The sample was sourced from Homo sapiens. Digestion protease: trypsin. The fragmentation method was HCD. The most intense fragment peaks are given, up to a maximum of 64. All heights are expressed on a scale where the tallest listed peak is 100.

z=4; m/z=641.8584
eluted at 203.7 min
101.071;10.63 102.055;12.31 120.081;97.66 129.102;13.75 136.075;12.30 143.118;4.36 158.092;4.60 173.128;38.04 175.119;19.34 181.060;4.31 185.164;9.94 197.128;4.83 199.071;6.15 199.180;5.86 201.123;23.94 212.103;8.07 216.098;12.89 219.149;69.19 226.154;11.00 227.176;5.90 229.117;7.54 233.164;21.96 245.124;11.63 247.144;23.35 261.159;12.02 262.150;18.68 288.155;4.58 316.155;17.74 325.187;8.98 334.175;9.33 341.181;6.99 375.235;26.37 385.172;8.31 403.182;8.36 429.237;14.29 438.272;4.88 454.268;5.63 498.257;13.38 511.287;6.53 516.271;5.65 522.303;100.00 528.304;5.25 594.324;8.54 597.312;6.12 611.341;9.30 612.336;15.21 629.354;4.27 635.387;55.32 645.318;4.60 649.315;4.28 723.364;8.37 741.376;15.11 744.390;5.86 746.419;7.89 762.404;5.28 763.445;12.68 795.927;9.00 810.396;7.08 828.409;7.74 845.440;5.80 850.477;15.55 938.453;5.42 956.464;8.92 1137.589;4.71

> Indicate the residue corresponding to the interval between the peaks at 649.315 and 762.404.
Peak-to-peak difference 113.089; matches leucine or isoleucine (L/I), residue mass 113.084.

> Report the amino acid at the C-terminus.
R = arginine.

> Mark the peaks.
y1 175.12, y2 262.15, y3 375.24, y4 522.30, y5 635.39, y6 763.45, y7 850.48, y10 1137.59, y14^2 795.93, b2 247.14, b3 334.18, b6 649.32, b7 762.40, y1-NH3 158.09, y2-NH3 245.12, y6-NH3 746.42, b7-H2O 744.39, a2 219.15, int(SI-CO) 173.13, int(VP) 197.13, int(LL-CO) 199.18, int(SI) 201.12, int(SQ) 216.10, int(PK) 226.15, int(LL) 227.18, int(DL) 229.12, int(IF-CO) 233.16, int(IF) 261.16, int(SIS) 288.16, int(PKD) 341.18, int(SISD) 403.18, int(ISDL) 429.24, int(PKDL) 454.27, int(PKDLG) 511.29, int(PKDLGT) 612.34, immonium Q 101.07, immonium E 102.06, immonium F 120.08

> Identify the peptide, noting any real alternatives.
FVSISDLLVPKDLGTESQIFISR [firm]

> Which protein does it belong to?
Rab GDP dissociation inhibitor beta (GDI2, P50395), residues 380 to 402.

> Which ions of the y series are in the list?
y1, y2, y3, y4, y5, y6, y7, y10 and y14.